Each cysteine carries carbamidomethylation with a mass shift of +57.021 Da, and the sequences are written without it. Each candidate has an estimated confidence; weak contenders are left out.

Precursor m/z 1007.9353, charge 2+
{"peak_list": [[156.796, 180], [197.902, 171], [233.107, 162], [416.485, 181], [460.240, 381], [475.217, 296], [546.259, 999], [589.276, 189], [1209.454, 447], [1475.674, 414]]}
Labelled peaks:
* 460.240 = y4
* 589.276 = y5
* 1209.454 = y11
* 475.217 = b4
* 546.259 = b5
Assignment: (pyro)-QTVYAFLGDGEM(ox)DEPESK - 0.90
Theoretical neutral mass: 2013.8514 Da | Precursor mass error: +2.3 ppm | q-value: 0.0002 | Source protein: Pyruvate dehydrogenase E1 component (aceE, P0AFG9) | Protein's organism: Escherichia coli | Neutral mass: 2013.856 Da

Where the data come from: The study covers Escherichia coli and Bacillus subtilis subsp. subtilis 6051-HGW. Experimental condition: strain: K12; material: cells; medium: M9 minimal medium with glucose; treatment: glucose-2-13C labeling; dose: 0% 13C2 glucose (natural abundance). Enzyme: trypsin. Instrument and fragmentation method: Q Exactive Plus, HCD.